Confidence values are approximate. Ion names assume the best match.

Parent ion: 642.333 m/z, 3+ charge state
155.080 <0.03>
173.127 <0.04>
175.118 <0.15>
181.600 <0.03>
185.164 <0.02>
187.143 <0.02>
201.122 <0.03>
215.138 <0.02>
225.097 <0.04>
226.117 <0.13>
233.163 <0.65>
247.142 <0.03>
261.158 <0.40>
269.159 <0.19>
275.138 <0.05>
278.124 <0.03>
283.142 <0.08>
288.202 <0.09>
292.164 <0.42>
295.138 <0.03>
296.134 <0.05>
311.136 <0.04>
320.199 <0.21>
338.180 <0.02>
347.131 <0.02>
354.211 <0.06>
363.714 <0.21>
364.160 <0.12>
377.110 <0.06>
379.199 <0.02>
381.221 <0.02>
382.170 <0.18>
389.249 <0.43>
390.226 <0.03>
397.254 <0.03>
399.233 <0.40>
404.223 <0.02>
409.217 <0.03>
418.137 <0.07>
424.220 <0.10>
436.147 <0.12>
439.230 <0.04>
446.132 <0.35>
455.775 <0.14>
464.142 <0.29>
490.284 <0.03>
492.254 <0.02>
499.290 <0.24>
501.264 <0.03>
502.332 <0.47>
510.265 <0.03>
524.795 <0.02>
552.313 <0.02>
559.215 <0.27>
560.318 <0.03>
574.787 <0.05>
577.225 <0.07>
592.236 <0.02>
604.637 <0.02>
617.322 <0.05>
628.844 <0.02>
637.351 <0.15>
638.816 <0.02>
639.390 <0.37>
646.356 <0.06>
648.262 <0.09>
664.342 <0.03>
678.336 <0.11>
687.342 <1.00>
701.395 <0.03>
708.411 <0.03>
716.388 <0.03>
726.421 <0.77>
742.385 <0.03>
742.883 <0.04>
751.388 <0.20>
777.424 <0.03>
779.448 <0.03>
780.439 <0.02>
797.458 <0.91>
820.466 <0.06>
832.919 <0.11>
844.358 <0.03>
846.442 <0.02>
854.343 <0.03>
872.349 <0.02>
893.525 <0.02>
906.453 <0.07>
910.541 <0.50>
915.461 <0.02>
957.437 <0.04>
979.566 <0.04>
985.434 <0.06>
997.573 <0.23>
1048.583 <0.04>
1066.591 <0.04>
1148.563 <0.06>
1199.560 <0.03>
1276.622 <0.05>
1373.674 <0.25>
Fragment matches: 155.080 internal PG; 173.127 internal SL-CO; 175.118 y1; 187.143 internal IT-CO; 201.122 internal SL; 215.138 internal IT; 225.097 internal SH; 226.117 internal PGA; 233.163 a2; 261.158 b2; 278.124 internal ASH-H2O; 283.142 internal FY-CO; 288.202 y2; 292.164 internal YK; 296.134 internal ASH; 311.136 internal FY; 320.199 y5^2+; 338.180 internal SHI; 354.211 internal KPGA; 363.714 y6^2+; 377.110 internal PGAC[Trioxidation]; 389.249 y3; 390.226 y7-H2O^2+; 399.233 y7^2+; 409.217 internal LASH; 424.220 b3; 439.230 internal FYK; 455.775 y8^2+; 464.142 internal PGAC[Trioxidation]S; 490.284 y9-H2O^2+; 499.290 y9^2+; 501.264 y14^3+; 502.332 y4; 552.313 b4; 574.787 y10^2+; 577.225 internal PGAC[Trioxidation]SL; 604.637 y16^3+; 638.816 y12^2+; 639.390 y5; 678.336 y13-H2O^2+; 687.342 y13^2+; 708.411 y6-H2O; 726.421 y6; 742.385 y14-H2O^2+; 742.883 y14-H2O^2+ isotope; 751.388 y14^2+; 777.424 b7; 779.448 y7-H2O; 780.439 y7-NH3; 797.458 y7; 832.919 y15^2+; 906.453 y16^2+; 910.541 y8; 979.566 y9-H2O; 997.573 y9; 1148.563 y10; 1199.560 b11; 1276.622 y12; 1373.674 y13
Best hit: LFYKPGAC[Trioxidation]SLASHITLR [good]
Modified residues: trioxidation on C8
Theoretical neutral mass: 1923.9877 Da
Precursor neutral mass: 1923.977 Da

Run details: Enzymatic digestion was performed using trypsin. Which instrument and fragmentation? Orbitrap Fusion Lumos and HCD.